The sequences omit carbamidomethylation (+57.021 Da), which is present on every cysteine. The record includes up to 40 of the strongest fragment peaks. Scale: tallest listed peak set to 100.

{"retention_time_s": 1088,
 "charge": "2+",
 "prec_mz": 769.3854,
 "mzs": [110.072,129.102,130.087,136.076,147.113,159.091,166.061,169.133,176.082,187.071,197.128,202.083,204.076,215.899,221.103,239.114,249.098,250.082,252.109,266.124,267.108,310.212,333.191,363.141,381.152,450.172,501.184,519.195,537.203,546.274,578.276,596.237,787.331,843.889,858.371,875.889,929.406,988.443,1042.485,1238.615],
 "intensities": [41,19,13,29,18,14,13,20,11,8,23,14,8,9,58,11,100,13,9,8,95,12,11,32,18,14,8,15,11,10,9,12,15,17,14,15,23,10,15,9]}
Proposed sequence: EGIPVIAAGGNS(+27.99)GPDR
Reliability: long shot
Precursor neutral mass: 1536.756 Da
Fragment annotation: y8 787.33; y9 858.37; y10 929.41; y11 1042.49; y13 1238.62; b2 187.07

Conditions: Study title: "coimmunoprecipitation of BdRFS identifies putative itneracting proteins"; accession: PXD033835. Sample organism: Brachypodium distachyon. Sample details: material: leaf; health: healthy; extract: co-immunoprecipitation eluate, in-gel trypsin digest. Proteolysis: trypsin. Run on Q Exactive HF, fragmented with HCD.